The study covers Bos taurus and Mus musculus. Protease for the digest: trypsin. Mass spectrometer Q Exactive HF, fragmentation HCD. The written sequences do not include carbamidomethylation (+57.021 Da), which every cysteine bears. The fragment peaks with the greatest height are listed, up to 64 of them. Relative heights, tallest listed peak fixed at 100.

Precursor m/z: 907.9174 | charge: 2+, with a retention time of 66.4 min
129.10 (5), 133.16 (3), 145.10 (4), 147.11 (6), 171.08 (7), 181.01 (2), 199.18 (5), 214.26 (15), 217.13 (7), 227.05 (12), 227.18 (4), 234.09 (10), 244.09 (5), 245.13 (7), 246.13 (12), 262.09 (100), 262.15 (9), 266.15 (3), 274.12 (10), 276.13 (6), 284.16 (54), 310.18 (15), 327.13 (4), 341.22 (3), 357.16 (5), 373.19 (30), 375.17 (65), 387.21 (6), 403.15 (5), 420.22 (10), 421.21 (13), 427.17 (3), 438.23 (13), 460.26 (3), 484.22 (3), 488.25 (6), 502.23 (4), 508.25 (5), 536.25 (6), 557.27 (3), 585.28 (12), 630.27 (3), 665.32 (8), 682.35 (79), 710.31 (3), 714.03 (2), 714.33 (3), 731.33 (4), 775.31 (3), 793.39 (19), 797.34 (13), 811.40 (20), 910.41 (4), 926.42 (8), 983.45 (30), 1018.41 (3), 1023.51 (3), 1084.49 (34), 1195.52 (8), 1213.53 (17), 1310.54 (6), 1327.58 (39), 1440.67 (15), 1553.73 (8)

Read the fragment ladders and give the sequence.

A precursor at m/z 907.9174 with charge 2+ means a neutral mass of 1813.820 Da.

y-ion series, C-terminus onward, starting at 19.018 (water plus a proton):
y1 147.11: +128.09 = K
y2 310.18: +163.07 = Y
y3 438.23: +128.05 = Q
y5 682.35: +244.12 = a gap that may be F + P, or L/I + M (this step gives no order)
y6 811.40: +129.05 = E
y7 926.42: +115.02 = D
y8 983.45: +57.03 = G
y9 1084.49: +101.04 = T
y10 1213.53: +129.04 = E
y11 1327.58: +114.05 = N
y12 1440.67: +113.09 = L/I
From the end of the y ladder to the whole peptide (MH+): 374.16 = a gap that this step does not resolve

Reading from the N-terminal end, the b series starts at a proton (1.007):
b2 262.09: +261.08 = a gap that may be C(+57.02) + T, or M(+15.99) + N (this step gives no order)
b3 375.17: +113.08 = L/I
b4 488.25: +113.08 = L/I
b6 731.33: +243.08 = a gap that may be D + Q, or E + N (this step gives no order)

Reading, N- to C-terminus: (261.08 Da)LLNETGDE(244.12 Da)QYK (unresolved stretches are given as masses). Read L as L or I.

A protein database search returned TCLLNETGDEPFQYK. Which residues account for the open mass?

261.08: TC(+57.02), 261.078 by calculation
244.12: PF, 244.121 by calculation
The whole peptide comes to 1813.819 Da, against 1813.820 measured.

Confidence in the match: 99%
Matched peaks:
y(1)-H2O 129.10
y(1) 147.11
internal LL-CO 199.18
internal PF-CO 217.13
internal LL 227.18
a(2) 234.09
internal NE 244.09
internal PF 245.13
internal CL-CO 246.13
b(2) 262.09
internal CL 274.12
internal FQ 276.13
y(2) 310.18
internal LLN 341.22
b(3)-H2O 357.16
internal PFQ 373.19
b(3) 375.17
internal CLL 387.21
internal ETGD 403.15
y(3)-H2O 420.22
y(3)-NH3 421.21
y(3) 438.23
a(4) 460.26
b(4) 488.25
internal EPFQ 502.23
internal PFQY 536.25
y(5)-NH3 665.32
y(5) 682.35
b(6) 731.33
y(6)-H2O 793.39
y(6) 811.40
y(7) 926.42
y(8) 983.45
y(9) 1084.49
y(10)-H2O 1195.52
y(10) 1213.53
y(11)-NH3 1310.54
y(11) 1327.58
y(12) 1440.67
y(13) 1553.73